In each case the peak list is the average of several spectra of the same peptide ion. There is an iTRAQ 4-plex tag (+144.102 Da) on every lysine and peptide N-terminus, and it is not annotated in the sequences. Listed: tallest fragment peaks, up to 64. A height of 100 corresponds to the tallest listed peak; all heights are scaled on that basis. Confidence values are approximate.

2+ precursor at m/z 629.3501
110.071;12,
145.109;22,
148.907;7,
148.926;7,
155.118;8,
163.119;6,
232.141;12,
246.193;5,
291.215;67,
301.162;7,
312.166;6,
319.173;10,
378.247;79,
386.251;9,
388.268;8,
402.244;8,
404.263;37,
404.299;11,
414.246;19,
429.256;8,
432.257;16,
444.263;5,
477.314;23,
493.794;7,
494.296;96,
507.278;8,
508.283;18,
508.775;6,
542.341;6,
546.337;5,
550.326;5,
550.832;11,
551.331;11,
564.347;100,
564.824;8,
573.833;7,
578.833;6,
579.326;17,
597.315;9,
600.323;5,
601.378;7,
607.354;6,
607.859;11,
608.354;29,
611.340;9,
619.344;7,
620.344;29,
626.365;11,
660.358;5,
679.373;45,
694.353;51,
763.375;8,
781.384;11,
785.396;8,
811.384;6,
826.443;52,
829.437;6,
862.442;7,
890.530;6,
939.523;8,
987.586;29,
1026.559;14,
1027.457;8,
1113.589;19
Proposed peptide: SSIFDSVSK (confidence 99%)
Monoisotopic mass: 1256.6856 Da
Intensity explained: 58%
Residues whose order the peaks leave open: none
Fragment ions: 291.22 -> y1 | 378.25 -> y2 | 477.31 -> y3 | 564.35 -> y4 | 679.37 -> y5 | 826.44 -> y6 | 939.52 -> y7 | 1026.56 -> y8 | 232.14 -> b1 | 319.17 -> b2 | 432.26 -> b3 | 579.33 -> b4 | 694.35 -> b5 | 781.38 -> b6 | 546.34 -> y4-H2O | 301.16 -> b2-H2O | 414.25 -> b3-H2O | 763.38 -> b6-H2O | 862.44 -> b7-H2O | 404.26 -> a3 | 551.33 -> a4 | 620.34 -> parent-H2O++ | 145.11 -> whole tag

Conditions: The sample material stems from Plasmodium falciparum. Note that fragmentation was by HCD.